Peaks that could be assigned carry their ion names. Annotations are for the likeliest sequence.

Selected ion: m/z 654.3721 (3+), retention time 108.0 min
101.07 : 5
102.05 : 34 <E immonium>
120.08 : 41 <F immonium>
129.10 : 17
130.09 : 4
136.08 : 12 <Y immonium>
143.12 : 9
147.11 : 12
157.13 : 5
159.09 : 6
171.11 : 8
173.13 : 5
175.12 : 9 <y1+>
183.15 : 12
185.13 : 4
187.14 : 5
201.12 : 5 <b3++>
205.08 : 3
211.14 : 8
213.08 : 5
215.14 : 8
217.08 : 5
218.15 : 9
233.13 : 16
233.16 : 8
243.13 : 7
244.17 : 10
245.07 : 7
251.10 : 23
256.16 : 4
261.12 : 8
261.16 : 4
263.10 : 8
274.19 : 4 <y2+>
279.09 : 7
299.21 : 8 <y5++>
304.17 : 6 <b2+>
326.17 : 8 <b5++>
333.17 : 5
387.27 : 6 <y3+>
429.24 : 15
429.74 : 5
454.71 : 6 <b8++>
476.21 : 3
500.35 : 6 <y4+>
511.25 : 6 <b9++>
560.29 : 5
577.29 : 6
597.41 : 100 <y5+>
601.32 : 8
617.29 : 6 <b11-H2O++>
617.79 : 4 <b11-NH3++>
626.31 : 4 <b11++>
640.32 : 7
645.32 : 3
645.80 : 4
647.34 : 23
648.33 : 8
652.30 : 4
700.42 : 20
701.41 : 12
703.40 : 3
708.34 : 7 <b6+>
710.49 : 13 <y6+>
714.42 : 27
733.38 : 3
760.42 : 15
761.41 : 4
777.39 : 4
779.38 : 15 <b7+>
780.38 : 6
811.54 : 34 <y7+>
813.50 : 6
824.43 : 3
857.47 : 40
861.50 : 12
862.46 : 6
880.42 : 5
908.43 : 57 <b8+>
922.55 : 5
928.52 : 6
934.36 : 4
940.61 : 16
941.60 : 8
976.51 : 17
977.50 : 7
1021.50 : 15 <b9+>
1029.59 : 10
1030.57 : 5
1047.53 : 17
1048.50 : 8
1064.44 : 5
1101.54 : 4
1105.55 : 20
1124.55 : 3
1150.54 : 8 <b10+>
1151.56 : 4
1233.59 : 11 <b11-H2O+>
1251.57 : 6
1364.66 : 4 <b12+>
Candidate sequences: {"FRPYSGAELETLPLIVR": "90%"}
Modified residues: none | Monoisotopic mass: 1960.0782 Da | Precursor mass error: +8.3 ppm | Cleavages seen: 14 of 16 | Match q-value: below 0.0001 | Observed mass: 1960.094 Da

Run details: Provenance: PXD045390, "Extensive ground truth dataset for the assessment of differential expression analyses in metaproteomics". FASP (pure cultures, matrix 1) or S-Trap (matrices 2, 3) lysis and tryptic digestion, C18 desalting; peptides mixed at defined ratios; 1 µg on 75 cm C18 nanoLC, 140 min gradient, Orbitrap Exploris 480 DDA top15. The digestion used trypsin. Run on Orbitrap Exploris 480, fragmented with HCD.